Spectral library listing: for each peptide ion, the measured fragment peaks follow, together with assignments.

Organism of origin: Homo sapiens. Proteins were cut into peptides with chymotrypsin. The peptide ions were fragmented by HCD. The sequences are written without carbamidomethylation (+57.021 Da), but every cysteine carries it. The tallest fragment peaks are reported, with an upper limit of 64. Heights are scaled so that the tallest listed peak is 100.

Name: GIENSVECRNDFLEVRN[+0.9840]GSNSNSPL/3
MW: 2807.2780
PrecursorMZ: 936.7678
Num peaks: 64
157.098 2 internal SP-28
171.113 6 b2
178.312 2
183.150 2
185.093 4 internal SP
202.083 2 internal NS
229.155 100 y2
298.177 2 y3-18
300.157 2 b3
316.188 12 y3
501.233 2 b5
621.269 3
711.313 2 b12^2+
779.455 1
855.049 3
860.721 3
917.409 3
925.095 2
930.766 3 precursor-18^3+
959.960 4 b16^2+
1017.473 8 b17^2+
1040.474 3 y18^2+
1045.985 2 b18^2+
1046.486 6 y10
1089.500 3 b19^2+
1096.491 3 y19-17^2+
1105.001 4 y19^2+
1123.609 2
1132.504 2
1138.014 2 b20-17^2+
1141.002 2
1145.558 3 y11
1146.027 2 y20-17^2+
1146.525 10 b20^2+
1154.537 2 y20^2+
1167.522 2
1176.039 2
1181.033 4 b21-18^2+
1189.541 2 y21-17^2+
1190.040 10 b21^2+
1197.018 3
1198.050 3 y21^2+
1205.525 3
1233.061 3
1238.054 3 b22-18^2+
1238.552 6 b22-17^2+
1246.565 3 y22-17^2+
1247.062 30 b22^2+
1252.632 6
1255.075 4 y22^2+
1267.572 6
1268.071 13
1272.567 2
1273.063 6
1274.553 7 b11
1276.578 27
1281.572 26 b23-18^2+
1290.577 71 b23^2+
1302.580 2
1306.607 2
1311.088 4 y23-17^2+
1319.598 4 y23^2+
1421.618 2 b12
1663.743 2 b14
Assignment confidence: almost certain

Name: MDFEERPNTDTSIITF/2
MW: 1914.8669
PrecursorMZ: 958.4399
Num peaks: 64
166.087 15 y1
178.315 16
187.145 14 internal IT-28
201.124 8 internal SI
215.140 34 internal IT
233.150 14
247.075 9 b2
249.124 6 y2-18
256.130 7
267.135 56 y2
325.152 7
362.209 6 y3-18
378.131 10
380.219 7 y3
438.236 8
456.247 6
539.284 10
546.222 9
557.295 8
564.232 7
565.235 8
618.256 11 b10^2+
659.775 10 b11-18^2+
668.780 16 b11^2+
670.379 6
678.320 7
681.278 9
685.280 6
688.390 48
694.285 45
703.291 54 b12-18^2+
712.296 21 b12^2+
745.836 6
754.840 8
759.833 19 b13-18^2+
768.838 8 b13^2+
789.438 21
808.332 20 b6
875.904 11 b15^2+
1097.561 11
1098.565 13
1120.476 6 b9
1125.556 42
1126.560 54
1182.583 8
1183.584 10
1198.610 9
1199.612 12
1208.594 9
1209.596 12
1226.604 59
1227.608 100
1235.503 21 b10
1336.551 13 b11
1405.573 43 b12-18
1423.583 47 b12
1482.729 9
1508.673 32 a13
1536.667 78 b13
1551.752 6
1569.761 9
1621.757 17 a14
1649.752 42 b14
1682.846 11
Assignment confidence: almost certain

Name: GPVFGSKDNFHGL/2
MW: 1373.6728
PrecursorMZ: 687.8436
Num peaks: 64
120.081 100 imm. F
127.087 27 a2
129.103 24
136.076 40
155.082 78 b2
165.055 15
166.087 18
169.134 11
173.129 17
178.314 43
182.082 61
187.072 15
201.124 17
226.156 35 a3
228.135 31
230.114 14
242.151 19
249.124 91
251.103 11
254.151 54 b3
277.119 43
297.109 40
302.151 24
326.183 31 y3
342.178 48
373.225 26
426.200 16
444.210 15
455.263 12
539.284 11
557.294 16
561.274 46 y10^2+
579.790 25
587.296 11 y5
593.787 25 b11^2+
622.298 12 b12^2+
631.304 12
678.841 19 precursor-18^2+
702.326 14 y6
715.375 12
716.378 13
730.332 24
786.355 19
796.365 12
801.369 20
830.418 19 y7
850.390 17
878.384 25
905.427 13
916.396 59
917.452 18 y8
933.423 21
974.471 84 y9
982.443 13
1006.443 50
1032.484 17 b10-17
1045.440 11
1049.501 40 b10
1077.480 25
1097.470 68
1121.539 74 y10
1134.512 26
1192.507 24
1220.609 21 y11
Assignment confidence: almost certain

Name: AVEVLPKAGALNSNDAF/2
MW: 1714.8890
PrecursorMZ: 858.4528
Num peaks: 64
143.118 22 a2
166.087 8 y1
171.113 35 b2
187.072 3 internal DA
201.124 6 internal VE-28
202.083 4 internal NS
226.156 7 internal PK
229.119 15 internal VE
229.155 4
230.078 5 internal ND
237.124 7 y2
284.198 4
300.157 75 b3
301.116 6 internal NDA
317.111 9 internal SND
324.193 4 internal EVL-18
328.188 6 internal VEV
342.204 6 internal EVL
371.230 16 a4
388.148 6 internal SNDA
395.231 5
399.226 82 b4
413.241 24
425.252 6 internal PKAGA
431.154 6 internal NSND
467.289 6
484.315 13 a5
484.746 5
502.191 4
512.310 25 b5
538.337 25 internal PKAGAL
602.804 7 y12^2+
651.422 5
652.380 14
739.413 9
740.400 4 b15^2+
765.465 3
808.496 6 b8
853.456 7
865.518 4 b9
936.555 6 b10
951.457 12
968.483 59
979.451 3 y10
1022.495 8
1039.520 33
1049.639 7 b11
1064.542 3
1081.567 15
1107.548 5 y11
1152.605 6
1163.683 11 b12
1180.635 6
1186.589 8 y12-18
1187.576 19 y12-17
1204.599 100 y12
1250.714 4 b13
1300.661 4 y13-17
1309.679 4
1317.684 20 y13
1364.758 4 b14
1416.752 5 y14
1479.785 4 b15
1545.795 3 y15
Assignment confidence: almost certain